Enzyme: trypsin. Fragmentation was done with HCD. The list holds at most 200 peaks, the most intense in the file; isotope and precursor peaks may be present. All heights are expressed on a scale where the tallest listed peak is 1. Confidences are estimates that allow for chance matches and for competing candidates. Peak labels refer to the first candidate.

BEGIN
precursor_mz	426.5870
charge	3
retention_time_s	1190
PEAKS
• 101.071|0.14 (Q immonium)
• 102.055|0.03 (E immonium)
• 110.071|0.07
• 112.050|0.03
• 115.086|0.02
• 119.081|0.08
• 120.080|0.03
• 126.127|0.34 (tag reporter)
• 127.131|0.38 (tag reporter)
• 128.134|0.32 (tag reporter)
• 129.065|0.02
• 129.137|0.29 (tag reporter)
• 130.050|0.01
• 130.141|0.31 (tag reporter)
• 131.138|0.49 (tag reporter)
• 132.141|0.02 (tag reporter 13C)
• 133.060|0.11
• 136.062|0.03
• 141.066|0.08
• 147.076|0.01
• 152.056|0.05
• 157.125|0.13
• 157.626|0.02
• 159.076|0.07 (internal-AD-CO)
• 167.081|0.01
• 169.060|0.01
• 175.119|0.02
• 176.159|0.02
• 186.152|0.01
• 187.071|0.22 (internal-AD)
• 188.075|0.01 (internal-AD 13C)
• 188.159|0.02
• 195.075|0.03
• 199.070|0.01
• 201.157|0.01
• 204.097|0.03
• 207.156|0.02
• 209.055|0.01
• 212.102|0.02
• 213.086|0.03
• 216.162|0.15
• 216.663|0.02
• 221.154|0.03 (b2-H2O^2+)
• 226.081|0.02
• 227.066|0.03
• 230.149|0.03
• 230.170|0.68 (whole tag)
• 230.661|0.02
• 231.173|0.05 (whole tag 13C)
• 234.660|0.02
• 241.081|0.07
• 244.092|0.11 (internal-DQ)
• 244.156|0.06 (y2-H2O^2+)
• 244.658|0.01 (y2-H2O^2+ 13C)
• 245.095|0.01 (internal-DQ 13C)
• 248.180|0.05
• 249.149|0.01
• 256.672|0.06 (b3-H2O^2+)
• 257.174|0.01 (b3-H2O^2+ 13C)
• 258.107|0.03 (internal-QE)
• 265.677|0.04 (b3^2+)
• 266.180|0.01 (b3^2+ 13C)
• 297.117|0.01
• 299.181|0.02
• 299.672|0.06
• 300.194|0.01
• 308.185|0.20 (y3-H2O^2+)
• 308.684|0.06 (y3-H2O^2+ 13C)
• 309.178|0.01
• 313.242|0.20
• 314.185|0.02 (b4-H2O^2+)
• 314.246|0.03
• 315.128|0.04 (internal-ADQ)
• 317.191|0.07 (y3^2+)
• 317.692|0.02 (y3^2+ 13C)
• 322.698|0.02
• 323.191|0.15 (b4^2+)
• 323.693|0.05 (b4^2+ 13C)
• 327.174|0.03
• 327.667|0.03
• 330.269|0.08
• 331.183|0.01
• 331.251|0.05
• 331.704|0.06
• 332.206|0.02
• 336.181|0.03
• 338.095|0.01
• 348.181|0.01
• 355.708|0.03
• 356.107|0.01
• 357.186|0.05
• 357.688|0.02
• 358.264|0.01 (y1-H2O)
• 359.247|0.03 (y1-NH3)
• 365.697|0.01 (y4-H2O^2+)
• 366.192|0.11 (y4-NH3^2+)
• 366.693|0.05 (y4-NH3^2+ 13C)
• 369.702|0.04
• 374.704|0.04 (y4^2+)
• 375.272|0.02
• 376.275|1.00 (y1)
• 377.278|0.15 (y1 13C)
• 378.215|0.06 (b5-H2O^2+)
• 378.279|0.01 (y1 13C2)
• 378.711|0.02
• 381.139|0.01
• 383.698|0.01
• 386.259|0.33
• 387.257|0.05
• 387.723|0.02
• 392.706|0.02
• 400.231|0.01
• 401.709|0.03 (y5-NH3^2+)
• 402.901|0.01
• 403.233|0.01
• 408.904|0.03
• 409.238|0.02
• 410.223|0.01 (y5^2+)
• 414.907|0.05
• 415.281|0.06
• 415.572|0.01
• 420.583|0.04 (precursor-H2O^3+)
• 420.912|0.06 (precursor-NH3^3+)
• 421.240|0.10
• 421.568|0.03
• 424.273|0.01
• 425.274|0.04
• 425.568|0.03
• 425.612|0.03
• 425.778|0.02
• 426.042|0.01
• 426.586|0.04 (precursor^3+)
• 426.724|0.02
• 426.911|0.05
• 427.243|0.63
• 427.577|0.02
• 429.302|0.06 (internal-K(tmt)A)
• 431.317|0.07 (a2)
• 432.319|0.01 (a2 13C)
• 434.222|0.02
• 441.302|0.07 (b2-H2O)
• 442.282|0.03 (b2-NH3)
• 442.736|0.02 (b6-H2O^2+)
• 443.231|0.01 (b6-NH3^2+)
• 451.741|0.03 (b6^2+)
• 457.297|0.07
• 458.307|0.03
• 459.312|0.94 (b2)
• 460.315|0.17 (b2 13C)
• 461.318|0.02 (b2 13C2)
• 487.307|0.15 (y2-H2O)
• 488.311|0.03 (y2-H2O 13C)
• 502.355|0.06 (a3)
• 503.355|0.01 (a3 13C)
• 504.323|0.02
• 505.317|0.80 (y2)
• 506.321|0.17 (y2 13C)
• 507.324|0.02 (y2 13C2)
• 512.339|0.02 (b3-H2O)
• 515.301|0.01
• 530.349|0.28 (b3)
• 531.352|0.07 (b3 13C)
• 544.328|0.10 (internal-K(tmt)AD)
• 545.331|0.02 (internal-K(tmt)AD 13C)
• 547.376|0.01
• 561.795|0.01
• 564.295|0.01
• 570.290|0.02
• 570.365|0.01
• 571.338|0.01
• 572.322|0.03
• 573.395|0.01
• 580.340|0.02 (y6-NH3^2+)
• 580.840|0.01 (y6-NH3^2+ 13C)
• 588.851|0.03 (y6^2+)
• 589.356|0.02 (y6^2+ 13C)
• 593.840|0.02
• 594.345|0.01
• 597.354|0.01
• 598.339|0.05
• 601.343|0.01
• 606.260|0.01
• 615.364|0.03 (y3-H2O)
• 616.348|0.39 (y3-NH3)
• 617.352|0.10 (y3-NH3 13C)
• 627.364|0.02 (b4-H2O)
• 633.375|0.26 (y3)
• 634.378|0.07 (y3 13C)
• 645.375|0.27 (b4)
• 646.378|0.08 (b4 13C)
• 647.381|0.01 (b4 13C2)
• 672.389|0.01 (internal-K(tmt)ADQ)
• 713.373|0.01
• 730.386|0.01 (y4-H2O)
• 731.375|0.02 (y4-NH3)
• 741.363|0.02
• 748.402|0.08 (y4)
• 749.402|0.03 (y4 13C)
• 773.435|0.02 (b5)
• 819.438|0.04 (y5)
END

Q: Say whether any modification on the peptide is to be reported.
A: Yes, it is modified: a TMT 6/10/11-plex tag on K2 and a TMT 6/10/11-plex tag on K7.

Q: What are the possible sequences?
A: TK(tmt)ADQEK(tmt) (90%)